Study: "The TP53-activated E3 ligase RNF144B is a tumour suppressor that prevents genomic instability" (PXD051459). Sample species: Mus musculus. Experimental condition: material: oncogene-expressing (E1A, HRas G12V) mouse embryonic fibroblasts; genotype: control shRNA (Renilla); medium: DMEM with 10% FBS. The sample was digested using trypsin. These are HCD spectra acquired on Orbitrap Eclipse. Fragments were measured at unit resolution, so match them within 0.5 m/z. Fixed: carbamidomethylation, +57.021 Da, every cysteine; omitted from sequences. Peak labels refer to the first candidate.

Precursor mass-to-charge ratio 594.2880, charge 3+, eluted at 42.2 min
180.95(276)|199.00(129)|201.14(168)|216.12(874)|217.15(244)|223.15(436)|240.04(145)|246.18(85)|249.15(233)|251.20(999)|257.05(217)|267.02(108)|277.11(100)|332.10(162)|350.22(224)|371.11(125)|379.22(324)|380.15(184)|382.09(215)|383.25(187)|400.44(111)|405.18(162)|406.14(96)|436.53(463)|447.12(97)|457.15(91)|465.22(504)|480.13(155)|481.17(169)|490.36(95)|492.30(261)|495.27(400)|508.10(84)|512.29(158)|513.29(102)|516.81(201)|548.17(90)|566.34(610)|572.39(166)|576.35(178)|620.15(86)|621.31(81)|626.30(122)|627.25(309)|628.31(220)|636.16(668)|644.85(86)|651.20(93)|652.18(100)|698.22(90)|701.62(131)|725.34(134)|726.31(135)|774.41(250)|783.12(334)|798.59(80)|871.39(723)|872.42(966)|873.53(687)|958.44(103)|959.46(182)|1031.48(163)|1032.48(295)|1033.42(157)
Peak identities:
- b2-NH3, 199.00
- b2, 216.12
- y8++, 436.53
- b4, 492.30
- y9++, 516.81
- b5, 620.15
- y13++, 783.12
- y8, 872.42
- y8 isotope, 873.53
- y9, 1032.48
- y9 isotope, 1033.42
Best hit: SQLYQECVLAEVEGR 55%; or something unlisted 45%